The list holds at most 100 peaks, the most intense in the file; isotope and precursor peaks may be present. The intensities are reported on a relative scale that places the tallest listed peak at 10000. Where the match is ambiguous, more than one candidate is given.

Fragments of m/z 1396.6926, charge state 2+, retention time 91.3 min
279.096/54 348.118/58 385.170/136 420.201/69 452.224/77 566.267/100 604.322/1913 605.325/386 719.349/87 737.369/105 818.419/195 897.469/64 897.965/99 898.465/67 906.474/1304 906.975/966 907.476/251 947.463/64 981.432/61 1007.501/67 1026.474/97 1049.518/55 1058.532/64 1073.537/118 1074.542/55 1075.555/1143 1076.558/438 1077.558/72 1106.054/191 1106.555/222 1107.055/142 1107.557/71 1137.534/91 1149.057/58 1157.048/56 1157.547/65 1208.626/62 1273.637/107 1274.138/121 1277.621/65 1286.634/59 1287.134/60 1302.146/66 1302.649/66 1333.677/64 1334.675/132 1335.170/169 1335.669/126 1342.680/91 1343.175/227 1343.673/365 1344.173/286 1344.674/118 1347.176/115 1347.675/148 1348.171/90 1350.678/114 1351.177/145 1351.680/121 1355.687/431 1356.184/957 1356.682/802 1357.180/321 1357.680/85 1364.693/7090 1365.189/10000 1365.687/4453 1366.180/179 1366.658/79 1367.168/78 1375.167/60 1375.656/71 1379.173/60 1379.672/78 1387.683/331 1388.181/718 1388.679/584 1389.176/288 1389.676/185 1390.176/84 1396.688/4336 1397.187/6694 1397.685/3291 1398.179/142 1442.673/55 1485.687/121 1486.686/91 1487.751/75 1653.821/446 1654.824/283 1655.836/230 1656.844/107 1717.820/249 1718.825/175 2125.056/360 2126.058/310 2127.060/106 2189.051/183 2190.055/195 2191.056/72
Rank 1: VM[+15.9949]GFIGGTSDRPAPISDKEVDAIMNR (0.90)
Monoisotopic mass: 2791.3633 Da | Explained intensity: 87% | Bonds covered: 12 of 25 | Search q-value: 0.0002 | Neutral mass: 2791.371 Da
Labelled peaks: {"420.201": "y3", "604.322": "y5", "605.325": "y5 isotope", "719.349": "y6", "818.419": "y7", "897.469": "y16-H2O^2+", "897.965": "y16-NH3^2+", "898.465": "y16-NH3^2+ isotope", "906.474": "y16^2+", "906.975": "y16^2+ isotope", "907.476": "y16^2+ 2nd isotope", "947.463": "y8", "981.432": "b10", "1007.501": "y18^2+", "1049.518": "y19-NH3^2+", "1058.532": "y9-NH3", "1073.537": "b11-CH4SO", "1074.542": "b11-CH4SO isotope", "1075.555": "y9", "1076.558": "y9 isotope", "1077.558": "y9 2nd isotope", "1137.534": "b11", "1273.637": "y24^2+", "1274.138": "y24^2+ isotope", "1277.621": "y11", "1364.693": "p-CH4SO^2+", "1365.189": "p-CH4SO^2+ isotope", "1365.687": "p-CH4SO^2+ 2nd isotope", "1366.180": "p-CH4SO^2+ 3rd isotope", "1387.683": "p-H2O^2+", "1388.181": "p-NH3^2+", "1388.679": "p-NH3^2+ isotope", "1389.176": "p-NH3^2+ 2nd isotope", "1389.676": "p-NH3^2+ 3rd isotope", "1396.688": "p^2+", "1397.187": "p^2+ isotope", "1397.685": "p^2+ 2nd isotope", "1398.179": "p^2+ 3rd isotope", "1487.751": "y13", "1653.821": "b17-CH4SO", "1654.824": "b17-CH4SO isotope", "1655.836": "b17-CH4SO 2nd isotope", "1656.844": "b17-CH4SO 3rd isotope", "1717.820": "b17", "1718.825": "b17 isotope", "2125.056": "b21-CH4SO", "2126.058": "b21-CH4SO isotope", "2127.060": "b21-CH4SO 2nd isotope", "2189.051": "b21", "2190.055": "b21 isotope", "2191.056": "b21 2nd isotope"}

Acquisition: The protease here was trypsin. Precursors were fragmented using HCD; instrument: Q Exactive HF.